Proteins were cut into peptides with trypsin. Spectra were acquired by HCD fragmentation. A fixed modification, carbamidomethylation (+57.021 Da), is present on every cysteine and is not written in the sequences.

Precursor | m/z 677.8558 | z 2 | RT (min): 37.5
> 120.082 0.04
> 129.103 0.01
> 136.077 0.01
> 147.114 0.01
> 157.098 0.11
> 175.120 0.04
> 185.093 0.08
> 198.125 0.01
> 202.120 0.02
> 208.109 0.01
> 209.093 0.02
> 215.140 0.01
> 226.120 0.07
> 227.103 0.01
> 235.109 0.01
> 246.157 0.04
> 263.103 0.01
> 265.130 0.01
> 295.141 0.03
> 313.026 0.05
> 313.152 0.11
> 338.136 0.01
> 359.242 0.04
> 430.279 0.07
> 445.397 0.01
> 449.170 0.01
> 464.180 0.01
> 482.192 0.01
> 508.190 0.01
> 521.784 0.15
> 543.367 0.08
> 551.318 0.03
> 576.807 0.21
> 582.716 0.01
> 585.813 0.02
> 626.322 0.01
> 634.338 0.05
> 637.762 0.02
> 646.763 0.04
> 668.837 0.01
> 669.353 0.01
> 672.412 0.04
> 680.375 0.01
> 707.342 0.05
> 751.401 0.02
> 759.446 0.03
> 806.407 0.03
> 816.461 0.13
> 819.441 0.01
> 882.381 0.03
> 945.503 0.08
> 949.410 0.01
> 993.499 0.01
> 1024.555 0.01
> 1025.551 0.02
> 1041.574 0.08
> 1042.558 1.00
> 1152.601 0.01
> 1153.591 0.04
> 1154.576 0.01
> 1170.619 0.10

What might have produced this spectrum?
SPQPEGSQ(+0.98)LALAR (very high, 99%)

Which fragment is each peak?
y1 +R 175.12, y2 +A 246.16, y3 +L 359.24, y4 +A 430.28, y5 +L 543.37, y6 +Q(+0.98) 672.41, y7 +S 759.45, y8 +G 816.46, y9 +E 945.50, y10 +P 1042.56, y10++ 521.78, y11 +Q 1170.62, y11++ 585.81, y12++ +P 634.34, b2 +SP 185.09, b3 +Q 313.15, y10-H2O 1024.56, y11-H2O 1152.60, y11-NH3 1153.59, y11-H2O++ 576.81, b3-H2O 295.14, a2 157.10, int(PQ-CO) 198.13, int(PE-H2O) 209.09, int(PQ) 226.12, int(PE) 227.10

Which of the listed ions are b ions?
b2 and b3.